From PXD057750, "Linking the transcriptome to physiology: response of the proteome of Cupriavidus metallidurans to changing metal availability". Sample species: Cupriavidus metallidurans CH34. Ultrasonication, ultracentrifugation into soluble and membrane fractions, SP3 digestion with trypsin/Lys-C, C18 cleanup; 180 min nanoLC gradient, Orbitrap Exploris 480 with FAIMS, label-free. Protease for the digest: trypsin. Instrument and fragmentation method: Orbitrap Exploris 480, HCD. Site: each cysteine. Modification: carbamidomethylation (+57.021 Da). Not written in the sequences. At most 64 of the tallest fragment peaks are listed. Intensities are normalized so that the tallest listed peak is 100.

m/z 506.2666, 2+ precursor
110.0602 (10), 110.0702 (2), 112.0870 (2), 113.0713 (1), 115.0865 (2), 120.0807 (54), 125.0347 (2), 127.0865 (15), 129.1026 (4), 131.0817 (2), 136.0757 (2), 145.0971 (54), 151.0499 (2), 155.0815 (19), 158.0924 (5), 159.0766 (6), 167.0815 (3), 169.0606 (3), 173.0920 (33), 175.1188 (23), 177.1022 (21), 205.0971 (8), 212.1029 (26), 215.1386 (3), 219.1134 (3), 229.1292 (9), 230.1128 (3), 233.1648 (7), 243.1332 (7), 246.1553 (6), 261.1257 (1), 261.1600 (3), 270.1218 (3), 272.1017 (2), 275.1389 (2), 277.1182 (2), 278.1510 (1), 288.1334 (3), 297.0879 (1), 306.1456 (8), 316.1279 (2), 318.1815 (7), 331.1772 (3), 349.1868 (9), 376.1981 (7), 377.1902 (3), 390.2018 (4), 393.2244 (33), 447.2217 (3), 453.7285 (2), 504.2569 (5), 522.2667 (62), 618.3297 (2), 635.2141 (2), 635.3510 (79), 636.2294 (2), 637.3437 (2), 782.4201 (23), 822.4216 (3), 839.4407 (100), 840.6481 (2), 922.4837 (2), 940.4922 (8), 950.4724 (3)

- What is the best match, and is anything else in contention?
  ATGFLEFAR (very strong)

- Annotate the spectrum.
  839.4407 is y7 | 635.3510 is y5 | 522.2667 is y4 | 145.0971 is a2 | 120.0807 is imm F | 173.0920 is b2 | 393.2244 is y3 | 212.1029 is b3-H2O | 782.4201 is y6 | 175.1188 is y1 | 177.1022 is int GF-CO | 155.0815 is b2-H2O | 229.1292 is y2-NH3 | 205.0971 is int GF | 940.4922 is y8 | 306.1456 is int TGF | 243.1332 is int LE | 376.1981 is y3-NH3 | 233.1648 is int FL-CO | 318.1815 is y5²⁺ | 159.0766 is int TG | 246.1553 is y2 | 504.2569 is y4-H2O | 158.0924 is y1-NH3 | 390.2018 is int FLE | 230.1128 is b3 | 261.1600 is int FL | 447.2217 is int GFLE | 822.4216 is y7-NH3 | 215.1386 is int LE-CO | 219.1134 is int FA | 288.1334 is int TGF-H2O | 618.3297 is y5-NH3 | 131.0817 is int TG-CO | 922.4837 is y8-H2O | 112.0870 is imm R-NH3 | 277.1182 is int EF

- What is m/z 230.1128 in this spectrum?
  The peak at m/z 230.1128 is b3: the first 3 residues (ATG), charge 1+.

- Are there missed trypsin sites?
  Missed cleavages: none.

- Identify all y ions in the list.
  y1, y2, y3, y4, y5, y6, y7 and y8.